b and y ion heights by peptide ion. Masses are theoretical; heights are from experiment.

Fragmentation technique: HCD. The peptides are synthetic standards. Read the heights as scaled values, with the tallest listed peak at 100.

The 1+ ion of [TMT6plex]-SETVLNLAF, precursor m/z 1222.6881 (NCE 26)
mz 317.2022 intensity 2 <b1>,
mz 446.2448 intensity 7 <b2>,
mz 547.2925 intensity 12 <b3>,
mz 646.3609 intensity 41 <b4>,
mz 759.4450 intensity 50 <b5>,
mz 873.4879 intensity 63 <b6>,
mz 986.5720 intensity 100 <b7>,
mz 1057.6091 intensity 88 <b8>

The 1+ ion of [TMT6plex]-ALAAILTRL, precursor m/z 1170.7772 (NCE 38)
mz 288.2030 intensity 3 <y2>,
mz 301.2073 intensity 24 <b1>,
mz 389.2507 intensity 5 <y3>,
mz 414.2914 intensity 34 <b2>,
mz 485.3285 intensity 54 <b3>,
mz 502.3347 intensity 3 <y4>,
mz 556.3656 intensity 100 <b4>,
mz 669.4497 intensity 65 <b5>,
mz 686.4559 intensity 3 <y6>,
mz 782.5338 intensity 29 <b6>,
mz 883.5814 intensity 13 <b7>,
mz 1039.6825 intensity 6 <b8>

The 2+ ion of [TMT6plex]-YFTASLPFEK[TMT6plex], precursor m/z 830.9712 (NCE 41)
mz 376.2757 intensity 55 <y1>,
mz 393.2336 intensity 87 <b1>,
mz 505.3183 intensity 28 <y2>,
mz 540.3019 intensity 49 <b2>,
mz 641.3496 intensity 50 <b3>,
mz 652.3867 intensity 13 <y3>,
mz 712.3867 intensity 50 <b4>,
mz 749.4395 intensity 100 <y4>,
mz 799.4188 intensity 65 <b5>,
mz 862.5236 intensity 9 <y5>,
mz 912.5028 intensity 10 <b6>,
mz 949.5556 intensity 7 <y6>,
mz 1020.5927 intensity 5 <y7>,
mz 1121.6404 intensity 3 <y8>,
mz 1268.7089 intensity 2 <y9>

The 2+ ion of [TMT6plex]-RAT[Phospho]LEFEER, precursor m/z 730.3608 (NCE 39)
mz 175.1190 intensity 97 <y1>,
mz 304.1616 intensity 100 <y2>,
mz 386.2713 intensity 30 <b1>,
mz 433.2041 intensity 5 <y3>,
mz 440.7282 intensity 2 <b5^2+>,
mz 457.3084 intensity 7 <b2>,
mz 580.2725 intensity 36 <y4>,
mz 709.3151 intensity 9 <y5>,
mz 822.3992 intensity 29 <y6>

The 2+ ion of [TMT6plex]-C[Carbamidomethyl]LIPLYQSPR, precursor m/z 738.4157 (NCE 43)
mz 175.1190 intensity 15 <y1>,
mz 272.1717 intensity 21 <y2>,
mz 359.2037 intensity 8 <y3>,
mz 390.2009 intensity 100 <b1>,
mz 487.2623 intensity 4 <y4>,
mz 503.2849 intensity 81 <b2>,
mz 616.3690 intensity 64 <b3>,
mz 650.3256 intensity 6 <y5>,
mz 713.4218 intensity 3 <b4>,
mz 763.4097 intensity 2 <y6>,
mz 826.5058 intensity 14 <b5>,
mz 860.4625 intensity 29 <y7>,
mz 973.5466 intensity 6 <y8>,
mz 989.5692 intensity 3 <b6>,
mz 1086.6306 intensity 4 <y9>

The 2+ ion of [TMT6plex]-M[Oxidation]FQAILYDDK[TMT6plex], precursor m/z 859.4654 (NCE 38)
mz 376.2757 intensity 100 <y1>,
mz 377.2056 intensity 16 <b1>,
mz 491.3027 intensity 56 <y2>,
mz 524.2740 intensity 5 <b2>,
mz 606.3297 intensity 20 <y3>,
mz 652.3326 intensity 9 <b3>,
mz 723.3697 intensity 9 <b4>,
mz 769.3929 intensity 28 <y4>,
mz 836.4538 intensity 7 <b5>,
mz 882.4770 intensity 31 <y5>,
mz 949.5378 intensity 3 <b6>,
mz 995.5611 intensity 14 <y6>,
mz 1066.5981 intensity 13 <y7>,
mz 1194.6567 intensity 5 <y8>,
mz 1227.6282 intensity 1 <b8>,
mz 1341.7252 intensity 7 <y9>

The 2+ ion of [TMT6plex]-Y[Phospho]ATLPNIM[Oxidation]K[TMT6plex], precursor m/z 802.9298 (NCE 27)
mz 376.2757 intensity 44 <y1>,
mz 473.1999 intensity 25 <b1>,
mz 523.3112 intensity 17 <y2>,
mz 544.2370 intensity 16 <b2>,
mz 636.3952 intensity 5 <y3>,
mz 645.2847 intensity 20 <b3>,
mz 750.4381 intensity 4 <y4>,
mz 758.3687 intensity 100 <b4>,
mz 847.4909 intensity 87 <y5>,
mz 960.5750 intensity 8 <y6>,
mz 969.4644 intensity 8 <b6>,
mz 1061.6227 intensity 5 <y7>,
mz 1082.5485 intensity 10 <b7>,
mz 1132.6598 intensity 5 <y8>,
mz 1229.5839 intensity 5 <b8>